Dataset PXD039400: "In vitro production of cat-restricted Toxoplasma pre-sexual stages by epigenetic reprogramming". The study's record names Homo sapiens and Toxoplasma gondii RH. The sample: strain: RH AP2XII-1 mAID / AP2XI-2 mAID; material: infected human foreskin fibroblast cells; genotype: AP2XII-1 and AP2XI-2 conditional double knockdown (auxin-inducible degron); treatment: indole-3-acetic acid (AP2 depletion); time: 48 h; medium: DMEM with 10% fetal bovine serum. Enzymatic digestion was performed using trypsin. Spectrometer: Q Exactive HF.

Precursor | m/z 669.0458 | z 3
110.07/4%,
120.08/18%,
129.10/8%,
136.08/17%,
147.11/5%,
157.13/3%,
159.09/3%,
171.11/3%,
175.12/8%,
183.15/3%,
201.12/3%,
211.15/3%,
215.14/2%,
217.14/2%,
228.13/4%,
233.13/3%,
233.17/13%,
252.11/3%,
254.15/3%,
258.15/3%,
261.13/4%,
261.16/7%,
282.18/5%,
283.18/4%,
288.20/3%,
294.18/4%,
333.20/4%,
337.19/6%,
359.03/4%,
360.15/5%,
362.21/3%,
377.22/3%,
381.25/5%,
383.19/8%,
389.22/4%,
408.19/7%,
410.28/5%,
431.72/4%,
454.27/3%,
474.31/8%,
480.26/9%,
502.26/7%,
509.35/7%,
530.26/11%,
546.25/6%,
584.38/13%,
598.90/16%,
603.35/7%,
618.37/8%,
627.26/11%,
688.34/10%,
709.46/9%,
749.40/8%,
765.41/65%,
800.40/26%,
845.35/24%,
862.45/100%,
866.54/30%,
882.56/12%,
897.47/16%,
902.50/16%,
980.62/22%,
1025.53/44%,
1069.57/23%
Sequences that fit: {"ATVSLKPLAVYPGLDFWK": "fairly high"}
Monoisotopic mass: 2004.1084 Da
Share of listed intensity explained: 51%
Bonds covered: 6 of 17
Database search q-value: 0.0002
Observed mass: 2004.116 Da
Order not fixed by the main ion series: A1-V10, G13-D15
Explained peaks: y_7 862.45 | y_6 765.41 | y_8 1025.53 | b_10 980.62 | immonium F 120.08 | immonium Y 136.08 | int. PGLDF 530.26 | y_3 480.26 | y_1-H2O 129.10 | int. PGLD 383.19 | int. PLAV 381.25 | y_1 147.11 | int. PLA 282.18 | int. KPLA 410.28 | int. YP 261.13 | y_2 333.20 | y_7^2+ 431.72 | int. PL 211.15 | int. YP-CO 233.13 | int. AV 171.11 | b_5-H2O 454.27 | b_3-H2O 254.15 | immonium W 159.09 | int. TV 201.12 | int. PL-CO 183.15